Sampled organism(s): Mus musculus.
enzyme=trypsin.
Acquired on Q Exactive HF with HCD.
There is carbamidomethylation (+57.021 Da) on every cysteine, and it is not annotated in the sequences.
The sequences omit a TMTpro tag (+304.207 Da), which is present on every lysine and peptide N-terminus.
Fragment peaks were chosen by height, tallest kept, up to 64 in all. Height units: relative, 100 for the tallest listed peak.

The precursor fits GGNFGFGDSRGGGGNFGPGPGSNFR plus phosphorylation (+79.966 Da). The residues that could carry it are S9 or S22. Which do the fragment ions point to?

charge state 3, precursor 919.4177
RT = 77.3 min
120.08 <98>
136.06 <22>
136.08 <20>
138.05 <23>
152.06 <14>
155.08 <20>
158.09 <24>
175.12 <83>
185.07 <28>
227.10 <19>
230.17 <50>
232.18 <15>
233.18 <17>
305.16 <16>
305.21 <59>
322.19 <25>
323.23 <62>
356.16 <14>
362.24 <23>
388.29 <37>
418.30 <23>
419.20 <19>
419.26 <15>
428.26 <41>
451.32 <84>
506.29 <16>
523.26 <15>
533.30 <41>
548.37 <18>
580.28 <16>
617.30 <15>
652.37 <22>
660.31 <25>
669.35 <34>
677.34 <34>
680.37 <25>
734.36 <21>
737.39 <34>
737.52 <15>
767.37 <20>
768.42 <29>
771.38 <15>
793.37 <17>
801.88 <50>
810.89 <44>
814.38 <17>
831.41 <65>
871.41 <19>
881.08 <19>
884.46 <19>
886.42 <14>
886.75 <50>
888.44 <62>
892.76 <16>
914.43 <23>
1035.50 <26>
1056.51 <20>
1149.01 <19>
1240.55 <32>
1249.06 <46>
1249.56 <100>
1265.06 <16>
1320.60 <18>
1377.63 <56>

When tested against y8 at 831.41, y9 at 888.44 and y15 at 1377.63, the placement at S9 holds and the placement at S22 does not. The location is S9: GGNFGFGDS[Phospho]RGGGGNFGPGPGSNFR.

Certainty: confident, 99%
Fragment annotation:
- 175.12: y1
- 322.19: y2
- 523.26: y4
- 580.28: y5
- 677.34: y6
- 734.36: y7
- 831.41: y8
- 888.44: y9
- 1035.50: y10
- 1320.60: y14
- 1377.63: y15
- 767.37: y16(2+)
- 362.24: b1
- 419.26: b2
- 533.30: b3
- 680.37: b4
- 737.39: b5
- 884.46: b6
- 1056.51: b8
- 158.09: y1-NH3
- 305.16: y2-NH3
- 419.20: y3-NH3
- 660.31: y6-NH3
- 814.38: y8-NH3
- 871.41: y9-NH3
- 801.88: y17-H3PO4(2+)
- 1149.01: y24-H3PO4(2+)
- 914.43: b17-H3PO4(2+)
- 652.37: a4
- 886.75: parent-H3PO4(3+)
- 155.08: internal GP
- 356.16: internal PGSN
- 120.08: imm. F
- 305.21: tag ion